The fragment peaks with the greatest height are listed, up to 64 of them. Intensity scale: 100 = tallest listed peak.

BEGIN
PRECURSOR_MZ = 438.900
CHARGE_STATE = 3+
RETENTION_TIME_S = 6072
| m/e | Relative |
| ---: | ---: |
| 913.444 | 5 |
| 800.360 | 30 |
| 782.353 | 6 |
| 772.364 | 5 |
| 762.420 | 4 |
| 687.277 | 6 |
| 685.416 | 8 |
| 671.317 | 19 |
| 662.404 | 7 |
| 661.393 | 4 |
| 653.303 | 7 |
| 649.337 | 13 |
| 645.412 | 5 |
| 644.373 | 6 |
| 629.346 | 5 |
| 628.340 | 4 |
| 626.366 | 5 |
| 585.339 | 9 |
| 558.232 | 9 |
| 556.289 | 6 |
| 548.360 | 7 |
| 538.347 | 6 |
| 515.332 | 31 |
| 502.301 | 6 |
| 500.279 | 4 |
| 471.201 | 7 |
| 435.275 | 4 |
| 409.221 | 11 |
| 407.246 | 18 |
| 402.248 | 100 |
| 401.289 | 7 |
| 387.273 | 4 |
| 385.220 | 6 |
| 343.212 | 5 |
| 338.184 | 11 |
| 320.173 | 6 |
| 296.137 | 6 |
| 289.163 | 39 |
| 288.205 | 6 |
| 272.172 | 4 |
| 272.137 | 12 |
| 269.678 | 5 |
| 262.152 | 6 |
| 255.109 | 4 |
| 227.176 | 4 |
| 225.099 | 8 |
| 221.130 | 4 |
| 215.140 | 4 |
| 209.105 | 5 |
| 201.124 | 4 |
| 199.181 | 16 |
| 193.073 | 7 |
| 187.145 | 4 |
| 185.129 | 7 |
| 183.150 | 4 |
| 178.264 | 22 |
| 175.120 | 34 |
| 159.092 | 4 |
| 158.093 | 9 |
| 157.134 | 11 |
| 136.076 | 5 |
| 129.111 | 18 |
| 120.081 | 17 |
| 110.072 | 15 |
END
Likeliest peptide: LSHAFDELLNR [99%]
Modifications: none; Molecular formula: C58H91N17O18; Calculated mass: 1313.6728 Da; Share of listed intensity explained: 63%; Backbone bonds with an ion: 9 of 10; From protein: Citramalate synthase (leuA1, Q2KAB4); Organism: Rhizobium etli
Peak labels:
mz,ion
110.07,immonium H
120.08,immonium F
158.09,y1-NH3
175.12,y1
199.18,internal-LL-CO
201.12,b2
209.11,internal-HA
225.10,internal-SH
227.18,internal-LL
272.14,y2-NH3
289.16,y2
296.14,internal-SHA
320.17,b3-H2O
338.18,b3
385.22,y3-NH3
402.25,y3
409.22,b4
471.20,internal-HAFD
515.33,y4
556.29,b5
626.37,y5-H2O
644.37,y5
653.30,b6-H2O
671.32,b6
772.36,a7
782.35,b7-H2O
800.36,b7
913.44,b8

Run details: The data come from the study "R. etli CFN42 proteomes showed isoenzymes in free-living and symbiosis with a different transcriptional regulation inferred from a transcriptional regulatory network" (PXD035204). Source organism: Rhizobium etli CFN 42. Sample details: strain: CFN42; material: bacteroids from root nodules; setting: symbiosis with Phaseolus vulgaris; time: 18 days post-inoculation. The protease used was trypsin. For these measurements the instrument was LTQ and fragmentation was done by HCD.